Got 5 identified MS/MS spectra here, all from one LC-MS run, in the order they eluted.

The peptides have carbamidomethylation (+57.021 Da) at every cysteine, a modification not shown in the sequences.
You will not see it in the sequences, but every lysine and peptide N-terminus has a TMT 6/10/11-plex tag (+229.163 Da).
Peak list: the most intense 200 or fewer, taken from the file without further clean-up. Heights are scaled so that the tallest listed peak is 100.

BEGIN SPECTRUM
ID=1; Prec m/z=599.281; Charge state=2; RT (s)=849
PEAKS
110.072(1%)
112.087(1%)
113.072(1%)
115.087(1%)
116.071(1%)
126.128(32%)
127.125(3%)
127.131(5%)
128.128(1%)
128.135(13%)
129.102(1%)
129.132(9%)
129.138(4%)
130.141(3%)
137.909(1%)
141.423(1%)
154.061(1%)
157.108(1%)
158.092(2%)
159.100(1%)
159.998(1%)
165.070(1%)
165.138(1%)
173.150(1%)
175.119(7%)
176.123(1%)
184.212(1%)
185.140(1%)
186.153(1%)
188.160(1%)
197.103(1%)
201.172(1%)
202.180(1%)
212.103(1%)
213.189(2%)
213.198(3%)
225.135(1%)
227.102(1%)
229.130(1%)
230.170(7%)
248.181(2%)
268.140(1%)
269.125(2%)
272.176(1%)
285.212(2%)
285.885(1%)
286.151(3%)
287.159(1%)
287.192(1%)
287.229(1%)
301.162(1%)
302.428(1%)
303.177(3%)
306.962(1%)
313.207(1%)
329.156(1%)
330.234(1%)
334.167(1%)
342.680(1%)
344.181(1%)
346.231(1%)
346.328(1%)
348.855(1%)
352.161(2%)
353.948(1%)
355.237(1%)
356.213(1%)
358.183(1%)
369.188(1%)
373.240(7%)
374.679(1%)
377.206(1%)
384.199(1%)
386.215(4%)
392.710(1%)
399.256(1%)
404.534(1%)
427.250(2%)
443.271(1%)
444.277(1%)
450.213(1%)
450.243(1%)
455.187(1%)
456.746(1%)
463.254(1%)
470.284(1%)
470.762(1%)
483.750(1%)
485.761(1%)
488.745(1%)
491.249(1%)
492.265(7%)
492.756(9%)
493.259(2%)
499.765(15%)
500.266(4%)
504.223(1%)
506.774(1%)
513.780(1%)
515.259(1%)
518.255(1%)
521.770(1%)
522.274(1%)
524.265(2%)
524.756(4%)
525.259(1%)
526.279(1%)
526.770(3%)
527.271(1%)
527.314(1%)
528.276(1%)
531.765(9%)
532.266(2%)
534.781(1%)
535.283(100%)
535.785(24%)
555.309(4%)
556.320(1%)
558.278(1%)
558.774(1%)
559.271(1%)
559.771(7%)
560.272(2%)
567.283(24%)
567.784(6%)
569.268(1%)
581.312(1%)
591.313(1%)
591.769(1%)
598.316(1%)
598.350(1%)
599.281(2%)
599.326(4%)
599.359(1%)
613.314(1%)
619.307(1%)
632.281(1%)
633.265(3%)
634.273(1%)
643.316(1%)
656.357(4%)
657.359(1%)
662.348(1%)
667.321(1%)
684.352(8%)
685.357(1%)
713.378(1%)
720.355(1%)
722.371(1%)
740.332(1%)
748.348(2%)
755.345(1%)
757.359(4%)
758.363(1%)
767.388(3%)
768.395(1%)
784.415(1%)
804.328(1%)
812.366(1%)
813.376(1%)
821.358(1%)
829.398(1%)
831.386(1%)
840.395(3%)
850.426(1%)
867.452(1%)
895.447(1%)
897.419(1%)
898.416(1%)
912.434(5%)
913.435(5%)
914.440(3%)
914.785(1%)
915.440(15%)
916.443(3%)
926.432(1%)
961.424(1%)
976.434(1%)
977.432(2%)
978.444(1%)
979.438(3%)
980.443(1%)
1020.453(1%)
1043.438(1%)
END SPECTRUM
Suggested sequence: M[+15.9949]NQEM[+15.9949]QR (strong, 90%)
Modifications: oxidation on M1 and oxidation on M5 | Formula: C43[13C]4H81N14[15N]O17S2 | Protein match: Ferredoxin--NADP reductase (Synpcc7942_0978, Q31PL1)
Fragment ions: 112.09 (imm. R-NH3), 126.13 (reporter), 127.13 (reporter), 127.13 (reporter), 128.13 (reporter), 128.14 (reporter), 129.13 (reporter), 129.14 (reporter), 130.14 (reporter), 157.11 (y1-H2O), 158.09 (y1-NH3), 175.12 (y1), 176.12 (y1 isotope), 230.17 (intact tag), 286.15 (y2-NH3), 303.18 (y2), 377.21 (b1), 386.22 (y3-CH4SO), 427.25 (b2-CH4SO), 450.21 (y3), 463.25 (a2), 491.25 (b2), 515.26 (y4-CH4SO), 555.31 (b3-CH4SO), 567.28 (precursor-CH4SO++), 567.78 (precursor-CH4SO++ isotope), 591.31 (a3), 599.28 (precursor++), 619.31 (b3), 643.32 (y5-CH4SO), 684.35 (b4-CH4SO), 685.36 (b4-CH4SO isotope), 720.36 (a4), 748.35 (b4), 757.36 (y6-CH4SO), 758.36 (y6-CH4SO isotope), 804.33 (y6-NH3), 821.36 (y6), 831.39 (b5-CH4SO)

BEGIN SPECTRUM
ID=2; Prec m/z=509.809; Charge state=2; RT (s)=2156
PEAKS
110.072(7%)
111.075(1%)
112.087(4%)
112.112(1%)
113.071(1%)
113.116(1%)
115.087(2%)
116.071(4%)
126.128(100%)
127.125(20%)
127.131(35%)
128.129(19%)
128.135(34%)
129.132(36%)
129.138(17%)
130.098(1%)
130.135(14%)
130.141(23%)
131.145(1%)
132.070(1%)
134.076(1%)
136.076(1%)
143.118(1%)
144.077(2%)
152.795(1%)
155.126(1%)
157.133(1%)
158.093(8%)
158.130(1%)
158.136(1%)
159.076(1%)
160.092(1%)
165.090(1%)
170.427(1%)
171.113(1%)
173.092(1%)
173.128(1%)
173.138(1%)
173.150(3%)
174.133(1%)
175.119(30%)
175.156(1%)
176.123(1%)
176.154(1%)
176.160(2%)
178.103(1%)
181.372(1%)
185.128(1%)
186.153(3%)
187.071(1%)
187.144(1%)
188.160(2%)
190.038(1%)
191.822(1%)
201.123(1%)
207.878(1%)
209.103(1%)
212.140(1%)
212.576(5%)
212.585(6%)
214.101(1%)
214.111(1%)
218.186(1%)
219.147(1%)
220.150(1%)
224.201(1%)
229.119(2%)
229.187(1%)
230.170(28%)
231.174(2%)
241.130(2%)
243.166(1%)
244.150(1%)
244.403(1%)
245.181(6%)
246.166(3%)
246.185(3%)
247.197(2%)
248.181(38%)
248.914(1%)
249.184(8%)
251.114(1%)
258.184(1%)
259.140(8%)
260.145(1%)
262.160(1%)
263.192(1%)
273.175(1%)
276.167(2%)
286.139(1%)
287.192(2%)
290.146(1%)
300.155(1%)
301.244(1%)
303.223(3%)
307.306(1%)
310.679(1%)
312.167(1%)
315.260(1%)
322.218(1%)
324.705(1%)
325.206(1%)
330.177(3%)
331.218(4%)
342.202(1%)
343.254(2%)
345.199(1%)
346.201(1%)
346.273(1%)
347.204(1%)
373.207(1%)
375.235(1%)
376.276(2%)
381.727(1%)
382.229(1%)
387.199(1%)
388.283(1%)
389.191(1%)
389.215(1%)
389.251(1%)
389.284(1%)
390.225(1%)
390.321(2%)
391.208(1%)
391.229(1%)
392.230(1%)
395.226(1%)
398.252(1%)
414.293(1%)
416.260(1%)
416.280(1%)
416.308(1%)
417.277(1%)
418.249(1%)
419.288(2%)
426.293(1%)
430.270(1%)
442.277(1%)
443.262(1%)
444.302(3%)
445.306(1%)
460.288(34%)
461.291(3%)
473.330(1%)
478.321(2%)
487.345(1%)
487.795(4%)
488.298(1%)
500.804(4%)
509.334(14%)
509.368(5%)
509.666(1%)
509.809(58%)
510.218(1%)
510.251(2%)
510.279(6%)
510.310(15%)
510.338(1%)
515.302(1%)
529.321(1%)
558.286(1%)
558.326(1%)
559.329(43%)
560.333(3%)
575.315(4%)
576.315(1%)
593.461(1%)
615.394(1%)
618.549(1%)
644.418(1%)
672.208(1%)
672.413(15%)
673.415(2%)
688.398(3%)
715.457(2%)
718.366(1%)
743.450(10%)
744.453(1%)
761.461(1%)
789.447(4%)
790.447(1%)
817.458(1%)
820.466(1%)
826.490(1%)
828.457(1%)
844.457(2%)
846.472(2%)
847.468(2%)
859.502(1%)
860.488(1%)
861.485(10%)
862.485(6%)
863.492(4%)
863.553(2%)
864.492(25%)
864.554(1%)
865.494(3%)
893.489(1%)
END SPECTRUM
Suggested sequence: TIDLATR (very strong, 99%)
Modifications: only the fixed ones | Formula: C41[13C]4H80N11[15N]O14 | Protein match: Enolase (eno, Q31QJ8)
Fragment ions: 112.09 (imm. R-NH3), 126.13 (reporter), 127.13 (reporter), 127.13 (reporter), 128.13 (reporter), 128.14 (reporter), 129.13 (reporter), 129.14 (reporter), 130.14 (reporter), 130.14 (reporter), 131.15 (reporter), 157.13 (internal-LA-CO), 158.09 (y1-NH3), 173.09 (internal-AT), 175.12 (y1), 176.12 (y1 isotope), 185.13 (internal-LA), 201.12 (internal-ID-CO), 229.12 (internal-ID), 230.17 (intact tag), 231.17 (intact tag isotope), 259.14 (y2-NH3), 260.15 (y2-NH3 isotope), 276.17 (y2), 300.16 (internal-DLA), 303.22 (a1), 330.18 (y3-NH3), 331.22 (b1), 342.20 (internal-IDL), 347.20 (y3), 416.31 (a2), 426.29 (b2-H2O), 442.28 (y4-H2O), 443.26 (y4-NH3), 444.30 (b2), 445.31 (b2 isotope), 460.29 (y4), 461.29 (y4 isotope), 500.80 (precursor-H2O++), 509.81 (precursor++), 558.29 (y5-NH3), 559.33 (b3), 560.33 (b3 isotope), 575.32 (y5), 576.32 (y5 isotope), 644.42 (a4), 672.41 (b4), 673.42 (b4 isotope), 688.40 (y6), 715.46 (a5), 743.45 (b5), 744.45 (b5 isotope), 826.49 (b6-H2O)

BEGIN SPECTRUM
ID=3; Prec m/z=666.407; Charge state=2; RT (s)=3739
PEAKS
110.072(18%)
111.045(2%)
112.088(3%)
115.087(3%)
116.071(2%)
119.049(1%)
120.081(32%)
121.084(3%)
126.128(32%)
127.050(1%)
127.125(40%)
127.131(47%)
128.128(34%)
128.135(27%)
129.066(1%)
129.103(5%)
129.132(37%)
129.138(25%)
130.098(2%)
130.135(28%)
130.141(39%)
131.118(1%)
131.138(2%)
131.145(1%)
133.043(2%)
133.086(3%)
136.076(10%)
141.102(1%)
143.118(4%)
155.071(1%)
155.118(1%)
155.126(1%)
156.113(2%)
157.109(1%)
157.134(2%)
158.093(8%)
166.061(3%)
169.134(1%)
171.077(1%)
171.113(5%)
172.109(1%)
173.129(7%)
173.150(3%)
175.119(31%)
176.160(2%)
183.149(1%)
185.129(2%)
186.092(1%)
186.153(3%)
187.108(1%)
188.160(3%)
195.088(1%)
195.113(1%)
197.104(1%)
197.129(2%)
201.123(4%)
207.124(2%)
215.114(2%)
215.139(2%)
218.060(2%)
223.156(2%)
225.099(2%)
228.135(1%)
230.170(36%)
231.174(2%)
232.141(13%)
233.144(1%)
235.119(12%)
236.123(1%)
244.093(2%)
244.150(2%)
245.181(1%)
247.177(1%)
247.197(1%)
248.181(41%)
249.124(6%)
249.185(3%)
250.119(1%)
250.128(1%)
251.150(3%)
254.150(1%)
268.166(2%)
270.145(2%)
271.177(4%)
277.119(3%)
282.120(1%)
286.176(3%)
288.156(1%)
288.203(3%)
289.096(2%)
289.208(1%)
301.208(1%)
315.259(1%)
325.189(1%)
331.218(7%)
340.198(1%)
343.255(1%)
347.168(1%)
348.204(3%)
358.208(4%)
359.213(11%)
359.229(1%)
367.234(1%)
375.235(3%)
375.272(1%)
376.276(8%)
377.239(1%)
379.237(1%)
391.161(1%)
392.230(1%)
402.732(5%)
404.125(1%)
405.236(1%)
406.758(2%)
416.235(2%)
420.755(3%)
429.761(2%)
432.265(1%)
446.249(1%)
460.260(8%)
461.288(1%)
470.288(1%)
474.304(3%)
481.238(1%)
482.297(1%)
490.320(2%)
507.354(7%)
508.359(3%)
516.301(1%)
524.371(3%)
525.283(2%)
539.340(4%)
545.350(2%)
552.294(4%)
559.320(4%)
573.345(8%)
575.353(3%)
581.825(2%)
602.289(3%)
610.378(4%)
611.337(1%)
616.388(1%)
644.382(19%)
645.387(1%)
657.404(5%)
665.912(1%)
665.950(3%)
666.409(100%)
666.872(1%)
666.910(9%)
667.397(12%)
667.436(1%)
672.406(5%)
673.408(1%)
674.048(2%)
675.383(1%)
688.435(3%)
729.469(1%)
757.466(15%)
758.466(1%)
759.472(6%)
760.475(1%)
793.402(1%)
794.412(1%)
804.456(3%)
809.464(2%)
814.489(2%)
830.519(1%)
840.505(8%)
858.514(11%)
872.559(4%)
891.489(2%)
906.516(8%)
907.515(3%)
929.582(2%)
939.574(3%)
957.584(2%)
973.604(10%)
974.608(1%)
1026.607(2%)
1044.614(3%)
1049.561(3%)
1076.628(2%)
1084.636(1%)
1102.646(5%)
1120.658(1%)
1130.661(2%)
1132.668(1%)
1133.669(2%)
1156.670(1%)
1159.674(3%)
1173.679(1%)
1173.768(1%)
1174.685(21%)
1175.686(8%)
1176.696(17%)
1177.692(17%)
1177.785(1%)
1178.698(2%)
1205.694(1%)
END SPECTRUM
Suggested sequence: ETLALTVSLR (very strong, 99%)
Modifications: only the fixed ones | Formula: C56[13C]4H107N14[15N]O18 | Protein match: Anti-sigma factor antagonist (Synpcc7942_2121, Q31LB8)
Fragment ions: 112.09 (imm. R-NH3), 126.13 (reporter), 127.13 (reporter), 127.13 (reporter), 128.13 (reporter), 128.14 (reporter), 129.13 (reporter), 129.14 (reporter), 130.14 (reporter), 130.14 (reporter), 131.14 (reporter), 131.15 (reporter), 157.11 (y1-H2O), 158.09 (y1-NH3), 175.12 (y1), 230.17 (intact tag), 231.17 (intact tag isotope), 268.17 (internal-TLA-H2O), 270.15 (internal-TVS-H2O), 271.18 (y2-NH3), 286.18 (internal-TLA), 288.16 (internal-TVS), 288.20 (y2), 331.22 (a1), 358.21 (y3-NH3), 359.21 (b1), 375.24 (y3), 432.27 (a2), 460.26 (b2), 474.30 (y4), 545.35 (a3), 573.35 (b3), 575.35 (y5), 616.39 (a4), 644.38 (b4), 645.39 (b4 isotope), 657.40 (precursor-H2O++), 666.41 (precursor++), 666.91 (precursor++ isotope), 688.44 (y6), 729.47 (a5), 757.47 (b5), 758.47 (b5 isotope), 759.47 (y7), 760.48 (y7 isotope), 830.52 (a6), 840.51 (b6-H2O), 858.51 (b6), 872.56 (y8), 929.58 (a7), 939.57 (b7-H2O), 957.58 (b7), 973.60 (y9), 974.61 (y9 isotope), 1026.61 (b8-H2O), 1044.61 (b8)

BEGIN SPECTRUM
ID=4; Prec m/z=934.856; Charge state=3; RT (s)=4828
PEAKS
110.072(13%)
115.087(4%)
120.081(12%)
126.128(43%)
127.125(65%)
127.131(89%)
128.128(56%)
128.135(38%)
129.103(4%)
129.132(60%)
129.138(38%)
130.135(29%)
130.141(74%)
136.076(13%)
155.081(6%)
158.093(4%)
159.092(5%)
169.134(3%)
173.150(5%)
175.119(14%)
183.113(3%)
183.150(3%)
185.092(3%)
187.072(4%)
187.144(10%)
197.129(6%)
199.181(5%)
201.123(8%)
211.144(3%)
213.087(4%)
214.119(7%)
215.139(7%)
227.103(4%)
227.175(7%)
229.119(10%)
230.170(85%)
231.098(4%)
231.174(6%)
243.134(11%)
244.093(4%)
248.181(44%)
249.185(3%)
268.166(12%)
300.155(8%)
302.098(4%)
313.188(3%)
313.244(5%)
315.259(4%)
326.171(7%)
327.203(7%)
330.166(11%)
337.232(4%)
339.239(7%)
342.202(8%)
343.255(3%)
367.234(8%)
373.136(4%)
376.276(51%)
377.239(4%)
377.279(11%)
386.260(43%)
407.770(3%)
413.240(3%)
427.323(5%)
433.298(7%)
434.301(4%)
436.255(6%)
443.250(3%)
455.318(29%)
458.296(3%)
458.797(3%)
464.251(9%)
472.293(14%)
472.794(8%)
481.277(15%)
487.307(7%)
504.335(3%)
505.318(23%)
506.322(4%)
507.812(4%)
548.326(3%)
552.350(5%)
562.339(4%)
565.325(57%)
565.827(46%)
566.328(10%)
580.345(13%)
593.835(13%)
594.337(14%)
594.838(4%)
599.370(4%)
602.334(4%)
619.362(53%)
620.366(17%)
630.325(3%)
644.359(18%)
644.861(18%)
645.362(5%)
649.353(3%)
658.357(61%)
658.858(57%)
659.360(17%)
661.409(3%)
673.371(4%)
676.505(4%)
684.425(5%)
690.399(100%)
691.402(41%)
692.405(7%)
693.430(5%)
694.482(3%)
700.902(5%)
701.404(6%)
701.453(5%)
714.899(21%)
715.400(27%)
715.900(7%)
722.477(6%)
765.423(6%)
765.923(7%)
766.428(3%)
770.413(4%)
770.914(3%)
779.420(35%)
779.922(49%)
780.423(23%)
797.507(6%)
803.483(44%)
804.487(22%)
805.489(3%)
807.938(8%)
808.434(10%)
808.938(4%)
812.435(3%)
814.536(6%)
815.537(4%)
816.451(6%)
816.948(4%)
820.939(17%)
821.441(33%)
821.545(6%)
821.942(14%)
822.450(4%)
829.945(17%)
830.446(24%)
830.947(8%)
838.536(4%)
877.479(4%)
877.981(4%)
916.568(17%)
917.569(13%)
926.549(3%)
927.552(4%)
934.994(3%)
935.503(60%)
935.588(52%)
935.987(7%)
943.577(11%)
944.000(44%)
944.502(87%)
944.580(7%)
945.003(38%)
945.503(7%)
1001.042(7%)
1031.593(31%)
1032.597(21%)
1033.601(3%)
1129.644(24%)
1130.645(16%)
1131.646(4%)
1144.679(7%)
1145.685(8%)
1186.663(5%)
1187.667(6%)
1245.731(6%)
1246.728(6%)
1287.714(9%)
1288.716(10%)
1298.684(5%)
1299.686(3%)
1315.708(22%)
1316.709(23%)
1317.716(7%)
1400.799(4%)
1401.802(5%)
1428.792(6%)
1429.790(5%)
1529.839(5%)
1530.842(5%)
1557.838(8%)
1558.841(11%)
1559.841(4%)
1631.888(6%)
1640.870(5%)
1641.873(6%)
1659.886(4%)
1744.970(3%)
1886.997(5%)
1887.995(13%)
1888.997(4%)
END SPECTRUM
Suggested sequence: RTTLLEADGELETIDLIANEK (very strong, 99%)
Modifications: only the fixed ones | Formula: C116[13C]8H210N28[15N]2O42 | Protein match: DNA gyrase subunit A (gyrA, Q31RN3)
Fragment ions: 126.13 (reporter), 127.13 (reporter), 127.13 (reporter), 128.13 (reporter), 128.14 (reporter), 129.13 (reporter), 129.14 (reporter), 130.14 (reporter), 130.14 (reporter), 187.07 (internal-AD), 187.14 (internal-TL-CO), 197.13 (internal-TL-H2O), 199.18 (internal-LL-CO), 201.12 (internal-ID-CO), 213.09 (internal-ET-H2O), 215.14 (internal-TL), 227.18 (internal-LL), 229.12 (internal-ID), 230.17 (intact tag), 231.10 (internal-ET), 231.17 (intact tag isotope), 243.13 (internal-LE), 244.09 (internal-NE), 300.16 (internal-GEL), 302.10 (internal-DGE), 330.17 (internal-TID), 342.20 (internal-IDL), 373.14 (internal-EADG), 376.28 (y1), 377.28 (y1 isotope), 407.77 (b5++), 413.24 (internal-DLIA), 443.25 (internal-TIDL), 472.29 (b6++), 472.79 (b6++ isotope), 487.31 (y2-H2O), 505.32 (y2), 506.32 (y2 isotope), 507.81 (b7++), 565.33 (b8++), 565.83 (b8++ isotope), 566.33 (b8++ 2nd isotope), 593.84 (b9++), 594.34 (b9++ isotope), 594.84 (b9++ 2nd isotope), 602.33 (y3-NH3), 619.36 (y3), 620.37 (y3 isotope), 649.35 (b10-H2O++), 658.36 (b10++), 658.86 (b10++ isotope), 659.36 (b10++ 2nd isotope), 673.37 (y4-NH3), 684.43 (b4-NH3), 690.40 (y4), 691.40 (y4 isotope), 692.41 (y4 2nd isotope), 701.45 (b4), 714.90 (b11++), 715.40 (b11++ isotope), 715.90 (b11++ 2nd isotope), 770.41 (b12-H2O++), 770.91 (b12-H2O++ isotope), 779.42 (b12++), 779.92 (b12++ isotope), 780.42 (b12++ 2nd isotope), 797.51 (b5-NH3), 803.48 (y5), 804.49 (y5 isotope), 805.49 (y5 2nd isotope), 814.54 (b5), 815.54 (b5 isotope), 820.94 (b13-H2O++), 821.44 (b13-H2O++ isotope), 821.94 (b13-H2O++ 2nd isotope), 822.45 (b13-H2O++ 3rd isotope), 829.95 (b13++), 830.45 (b13++ isotope), 830.95 (b13++ 2nd isotope), 877.48 (b14-H2O++), 877.98 (b14-H2O++ isotope), 916.57 (y6), 917.57 (y6 isotope), 926.55 (b6-NH3), 943.58 (b6), 944.00 (b15++), 944.50 (b15++ isotope), 944.58 (b6 isotope), 945.00 (b15++ 2nd isotope), 945.50 (b15++ 3rd isotope), 1031.59 (y7), 1032.60 (y7 isotope), 1033.60 (y7 2nd isotope), 1129.64 (b8), 1130.65 (b8 isotope), 1131.65 (b8 2nd isotope), 1144.68 (y8), 1145.69 (y8 isotope), 1186.66 (b9), 1187.67 (b9 isotope), 1245.73 (y9), 1246.73 (y9 isotope), 1287.71 (a10), 1288.72 (a10 isotope), 1298.68 (b10-NH3), 1299.69 (b10-NH3 isotope), 1315.71 (b10), 1316.71 (b10 isotope), 1317.72 (b10 2nd isotope), 1400.80 (a11), 1401.80 (a11 isotope), 1428.79 (b11), 1429.79 (b11 isotope), 1529.84 (a12), 1530.84 (a12 isotope), 1557.84 (b12), 1558.84 (b12 isotope), 1559.84 (b12 2nd isotope), 1640.87 (b13-H2O), 1641.87 (b13-H2O isotope), 1887.00 (b15)

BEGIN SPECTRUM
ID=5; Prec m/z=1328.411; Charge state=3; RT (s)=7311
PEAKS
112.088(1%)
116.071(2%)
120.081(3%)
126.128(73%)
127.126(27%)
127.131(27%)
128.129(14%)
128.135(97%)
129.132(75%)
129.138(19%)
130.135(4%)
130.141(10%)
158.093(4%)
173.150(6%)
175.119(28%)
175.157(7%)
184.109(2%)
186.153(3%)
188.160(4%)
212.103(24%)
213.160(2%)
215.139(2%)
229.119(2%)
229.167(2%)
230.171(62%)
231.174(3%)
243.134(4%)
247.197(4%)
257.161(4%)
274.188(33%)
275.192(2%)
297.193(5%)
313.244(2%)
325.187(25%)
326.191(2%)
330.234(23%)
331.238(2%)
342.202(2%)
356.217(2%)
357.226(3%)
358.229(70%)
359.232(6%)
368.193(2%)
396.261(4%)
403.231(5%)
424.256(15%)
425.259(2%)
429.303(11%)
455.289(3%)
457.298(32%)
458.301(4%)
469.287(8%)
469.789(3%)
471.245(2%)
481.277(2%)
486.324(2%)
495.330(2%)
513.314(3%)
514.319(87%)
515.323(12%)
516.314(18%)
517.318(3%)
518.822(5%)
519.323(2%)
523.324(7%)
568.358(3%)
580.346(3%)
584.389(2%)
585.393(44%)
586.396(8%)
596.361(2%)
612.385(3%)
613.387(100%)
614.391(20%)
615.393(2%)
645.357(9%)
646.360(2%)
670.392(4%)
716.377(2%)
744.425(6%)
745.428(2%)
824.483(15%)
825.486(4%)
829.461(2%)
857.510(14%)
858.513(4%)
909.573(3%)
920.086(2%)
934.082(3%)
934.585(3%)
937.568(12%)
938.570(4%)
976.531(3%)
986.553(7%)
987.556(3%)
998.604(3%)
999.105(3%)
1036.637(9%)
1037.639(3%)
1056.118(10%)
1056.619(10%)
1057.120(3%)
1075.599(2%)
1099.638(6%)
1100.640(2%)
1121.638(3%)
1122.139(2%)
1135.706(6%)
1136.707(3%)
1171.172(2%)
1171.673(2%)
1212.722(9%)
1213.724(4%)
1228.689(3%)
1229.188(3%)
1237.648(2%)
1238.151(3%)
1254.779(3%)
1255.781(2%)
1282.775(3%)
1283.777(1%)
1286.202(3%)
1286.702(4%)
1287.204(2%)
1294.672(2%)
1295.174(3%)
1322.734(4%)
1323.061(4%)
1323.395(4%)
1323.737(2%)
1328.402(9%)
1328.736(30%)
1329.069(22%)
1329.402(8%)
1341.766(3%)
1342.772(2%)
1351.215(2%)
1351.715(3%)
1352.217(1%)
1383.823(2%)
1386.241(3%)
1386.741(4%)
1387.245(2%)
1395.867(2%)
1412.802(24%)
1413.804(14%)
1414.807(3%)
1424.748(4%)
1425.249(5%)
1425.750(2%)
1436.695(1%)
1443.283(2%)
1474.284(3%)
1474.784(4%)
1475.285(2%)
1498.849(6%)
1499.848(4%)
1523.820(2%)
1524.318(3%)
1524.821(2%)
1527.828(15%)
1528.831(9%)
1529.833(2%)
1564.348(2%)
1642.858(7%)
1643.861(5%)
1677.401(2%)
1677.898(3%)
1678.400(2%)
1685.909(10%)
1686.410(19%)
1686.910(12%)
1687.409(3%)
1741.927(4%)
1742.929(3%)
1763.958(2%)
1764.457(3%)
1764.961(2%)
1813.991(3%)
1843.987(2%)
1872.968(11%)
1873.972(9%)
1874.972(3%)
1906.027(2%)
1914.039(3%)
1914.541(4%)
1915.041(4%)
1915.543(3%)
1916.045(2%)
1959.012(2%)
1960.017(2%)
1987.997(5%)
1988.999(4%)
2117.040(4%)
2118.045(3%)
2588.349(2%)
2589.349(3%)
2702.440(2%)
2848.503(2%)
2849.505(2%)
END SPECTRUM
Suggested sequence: QVGVPNIVVFLNKEDMVDDAELLELVELEVR (strong, 90%)
Modifications: only the fixed ones | Formula: C173[13C]8H298N40[15N]2O55S | Protein match: Elongation factor Tu (tuf, P33171)
Fragment ions: 112.09 (imm. R-NH3), 120.08 (imm. F), 126.13 (reporter), 127.13 (reporter), 127.13 (reporter), 128.13 (reporter), 128.14 (reporter), 129.13 (reporter), 129.14 (reporter), 130.14 (reporter), 130.14 (reporter), 158.09 (y1-NH3), 175.12 (y1), 184.11 (internal-PN-CO), 212.10 (internal-PN), 213.16 (internal-IV), 215.14 (internal-EL-CO), 229.12 (internal-VE), 230.17 (intact tag), 231.17 (intact tag isotope), 243.13 (internal-EL), 257.16 (y2-NH3), 274.19 (y2), 275.19 (y2 isotope), 325.19 (internal-PNI), 326.19 (internal-PNI isotope), 330.23 (a1), 331.24 (a1 isotope), 342.20 (internal-ELV), 356.22 (internal-ELL), 358.23 (b1), 359.23 (b1 isotope), 368.19 (internal-GVPN), 403.23 (y3), 424.26 (internal-VPNI), 425.26 (internal-VPNI isotope), 429.30 (a2), 455.29 (internal-LELV), 457.30 (b2), 458.30 (b2 isotope), 471.25 (internal-ELVE), 486.32 (a3), 514.32 (b3), 515.32 (b3 isotope), 516.31 (y4), 517.32 (y4 isotope), 523.32 (internal-PNIVV), 585.39 (a4), 586.40 (a4 isotope), 596.36 (b4-NH3), 613.39 (b4), 614.39 (b4 isotope), 615.39 (b4 2nd isotope), 645.36 (y5), 646.36 (y5 isotope), 670.39 (internal-PNIVVF), 716.38 (internal-NKED), 744.43 (y6), 745.43 (y6 isotope), 824.48 (b6), 825.49 (b6 isotope), 857.51 (y7), 858.51 (y7 isotope), 909.57 (a7), 934.08 (b13++), 934.59 (b13++ isotope), 937.57 (b7), 938.57 (b7 isotope), 986.55 (y8), 987.56 (y8 isotope), 998.60 (b14++), 999.11 (b14++ isotope), 1036.64 (b8), 1037.64 (b8 isotope), 1056.12 (b15++), 1056.62 (b15++ isotope), 1057.12 (b15++ 2nd isotope), 1099.64 (y9), 1100.64 (y9 isotope), 1121.64 (b16++), 1122.14 (b16++ isotope), 1135.71 (b9), 1136.71 (b9 isotope), 1171.17 (b17++), 1171.67 (b17++ isotope), 1212.72 (y10), 1213.72 (y10 isotope), 1228.69 (b18++), 1229.19 (b18++ isotope), 1237.65 (y19++), 1238.15 (y19++ isotope), 1254.78 (a10), 1255.78 (a10 isotope), 1282.78 (b10), 1283.78 (b10 isotope), 1286.20 (b19++), 1286.70 (b19++ isotope), 1287.20 (b19++ 2nd isotope), 1294.67 (y20++), 1295.17 (y20++ isotope), 1322.73 (precursor-NH3+++), 1323.06 (precursor-NH3+++ isotope), 1323.40 (precursor-NH3+++ 2nd isotope), 1323.74 (precursor-NH3+++ 3rd isotope), 1328.40 (precursor+++), 1328.74 (precursor+++ isotope), 1329.07 (precursor+++ 2nd isotope), 1329.40 (precursor+++ 3rd isotope), 1341.77 (y11), 1342.77 (y11 isotope), 1351.22 (y21++), 1351.72 (y21++ isotope), 1352.22 (y21++ 2nd isotope), 1386.24 (b21++), 1386.74 (b21++ isotope), 1387.25 (b21++ 2nd isotope), 1395.87 (b11), 1412.80 (y12), 1413.80 (y12 isotope), 1414.81 (y12 2nd isotope), 1424.75 (y22++), 1425.25 (y22++ isotope), 1425.75 (y22++ 2nd isotope), 1474.28 (y23++), 1474.78 (y23++ isotope), 1475.29 (y23++ 2nd isotope), 1523.82 (y24++), 1524.32 (y24++ isotope), 1524.82 (y24++ 2nd isotope), 1527.83 (y13), 1528.83 (y13 isotope), 1529.83 (y13 2nd isotope), 1642.86 (y14), 1643.86 (y14 isotope), 1677.40 (y27-NH3++), 1677.90 (y27-NH3++ isotope), 1678.40 (y27-NH3++ 2nd isotope), 1685.91 (y27++), 1686.41 (y27++ isotope), 1686.91 (y27++ 2nd isotope), 1687.41 (y27++ 3rd isotope), 1741.93 (y15), 1742.93 (y15 isotope), 1763.96 (y29++), 1764.46 (y29++ isotope), 1764.96 (y29++ 2nd isotope), 1872.97 (y16), 1873.97 (y16 isotope), 1874.97 (y16 2nd isotope), 1988.00 (y17), 1989.00 (y17 isotope), 2117.04 (y18), 2118.05 (y18 isotope), 2588.35 (y20), 2589.35 (y20 isotope), 2848.50 (y22), 2849.51 (y22 isotope)

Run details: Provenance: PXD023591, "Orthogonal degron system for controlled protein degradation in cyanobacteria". Biological source: Synechococcus elongatus PCC 7942 = FACHB-805. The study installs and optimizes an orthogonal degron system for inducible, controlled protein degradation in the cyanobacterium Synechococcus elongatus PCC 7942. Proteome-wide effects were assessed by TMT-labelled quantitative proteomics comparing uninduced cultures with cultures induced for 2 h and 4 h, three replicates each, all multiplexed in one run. Acetone precipitation, TFE-assisted reduction/alkylation, trypsin/LysC digestion, C18 StageTip cleanup, TMT labelling and pooling; nanoLC C18 125-min gradient on Q Exactive HF-X, top-15 HCD DDA. Experimental condition: strain: PCC 7942; method: TMT labelling, nanoLC-MS/MS Q Exactive HF-X, HCD DDA; mixed conditions: uninduced, 2 h induced, 4 h induced degron system (3 replicates each). Proteins were subjected to digestion with trypsin.